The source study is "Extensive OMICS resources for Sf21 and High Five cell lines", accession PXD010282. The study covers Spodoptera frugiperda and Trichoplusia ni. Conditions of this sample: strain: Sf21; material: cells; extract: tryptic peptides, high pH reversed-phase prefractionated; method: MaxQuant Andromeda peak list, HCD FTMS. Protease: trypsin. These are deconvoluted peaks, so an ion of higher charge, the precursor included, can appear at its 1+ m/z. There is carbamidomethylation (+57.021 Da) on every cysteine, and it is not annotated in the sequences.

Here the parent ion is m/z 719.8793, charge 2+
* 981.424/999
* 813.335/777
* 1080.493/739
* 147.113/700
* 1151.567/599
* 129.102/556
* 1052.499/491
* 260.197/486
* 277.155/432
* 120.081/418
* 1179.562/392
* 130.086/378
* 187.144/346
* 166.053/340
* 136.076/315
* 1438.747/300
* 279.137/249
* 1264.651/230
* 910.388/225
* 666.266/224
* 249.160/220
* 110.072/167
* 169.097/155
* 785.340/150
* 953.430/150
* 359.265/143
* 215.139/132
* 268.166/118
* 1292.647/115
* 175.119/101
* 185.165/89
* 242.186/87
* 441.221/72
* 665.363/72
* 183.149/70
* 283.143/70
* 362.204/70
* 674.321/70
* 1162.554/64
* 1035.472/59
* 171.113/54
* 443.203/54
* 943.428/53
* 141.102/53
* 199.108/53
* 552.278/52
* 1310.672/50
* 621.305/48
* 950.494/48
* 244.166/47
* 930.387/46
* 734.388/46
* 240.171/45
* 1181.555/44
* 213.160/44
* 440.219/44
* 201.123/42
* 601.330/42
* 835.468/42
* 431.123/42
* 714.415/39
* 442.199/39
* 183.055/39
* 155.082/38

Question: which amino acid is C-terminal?
Lysine, symbol K.

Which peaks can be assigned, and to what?
147.11 is y1, 260.20 is y2, 359.27 is y3, 666.27 is b5, 813.34 is b6, 910.39 is b7, 981.42 is b8, 1080.49 is b9, 1179.56 is b10, 1292.65 is b11, 129.10 is y1-H2O, 130.09 is y1-NH3, 242.19 is y2-H2O, 1264.65 is y11-H2O, 785.34 is a6, 953.43 is a8, 1052.50 is a9, 1151.57 is a10, 1438.75 is precursor, 141.10 is internal PA-CO, 169.10 is internal PA, 171.11 is internal AV, 185.17 is internal VL-CO, 213.16 is internal VL, 268.17 is internal PAV, 120.08 is F immonium, 136.08 is Y immonium

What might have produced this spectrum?
RGECYFPAVVLK
Posterior probability: 99%

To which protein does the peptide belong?
ATP-dependent RNA helicase (SFRICE_006635, A0A2H1W1Y1, Spodoptera frugiperda), residues 220 to 231; the same sequence is also encoded elsewhere (other genes: 1).